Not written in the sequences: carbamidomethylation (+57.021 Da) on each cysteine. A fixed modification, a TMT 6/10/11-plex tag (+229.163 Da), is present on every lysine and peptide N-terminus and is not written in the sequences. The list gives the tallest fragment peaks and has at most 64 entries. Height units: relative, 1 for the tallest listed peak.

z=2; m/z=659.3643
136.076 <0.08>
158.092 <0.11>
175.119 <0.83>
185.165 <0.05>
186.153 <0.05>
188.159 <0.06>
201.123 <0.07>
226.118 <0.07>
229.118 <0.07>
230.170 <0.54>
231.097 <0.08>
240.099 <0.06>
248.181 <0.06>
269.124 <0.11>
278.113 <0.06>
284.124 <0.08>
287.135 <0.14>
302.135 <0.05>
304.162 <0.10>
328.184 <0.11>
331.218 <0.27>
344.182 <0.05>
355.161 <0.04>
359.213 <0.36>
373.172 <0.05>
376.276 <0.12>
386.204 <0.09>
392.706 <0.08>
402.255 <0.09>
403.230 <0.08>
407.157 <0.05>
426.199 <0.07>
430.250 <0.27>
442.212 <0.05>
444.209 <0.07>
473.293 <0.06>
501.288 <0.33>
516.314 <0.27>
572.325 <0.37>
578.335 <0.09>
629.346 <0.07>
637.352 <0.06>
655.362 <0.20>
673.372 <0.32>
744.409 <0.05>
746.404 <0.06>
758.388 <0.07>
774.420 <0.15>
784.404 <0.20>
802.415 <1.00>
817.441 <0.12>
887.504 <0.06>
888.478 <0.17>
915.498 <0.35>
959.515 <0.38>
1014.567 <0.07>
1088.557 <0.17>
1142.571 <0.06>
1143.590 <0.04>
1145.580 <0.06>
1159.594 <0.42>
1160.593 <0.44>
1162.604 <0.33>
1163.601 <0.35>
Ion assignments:
b6	802.415
y1	175.119
intact tag	230.170
y9	959.515
b4	572.325
b1	359.213
b7	915.498
b3	501.288
b5	673.372
b2	430.250
a1	331.218
y4	516.314
b5-18	655.362
b6-18	784.404
y8	888.478
a6	774.420
y2-17	287.135
y7	817.441
y1-17	158.092
y2	304.162
y3-17	386.204
a2	402.255
y3	403.230
int(ATE-18)	284.124
int(TE)	231.097
int(VE-28)	201.123
b8	1014.567
int(VE)	229.118
a7	887.504
a3	473.293
y6	746.404
int(TEI)	344.182
int(AATE)	373.172
int(ATE)	302.135
Candidate: EAAATEIVER
How sure: confident
Calculated mass: 1316.7139 Da; Precursor mass error: +0.1 ppm; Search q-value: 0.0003; Source protein: Probable proline--tRNA ligase, mitochondrial (Pars2, Q5M7W7); Precursor neutral mass: 1316.714 Da

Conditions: Material from Rattus norvegicus was analysed. Recorded for this sample: material: whole brain. Digestion enzyme: trypsin. MS2 spectra: HCD, acquired on Orbitrap Fusion.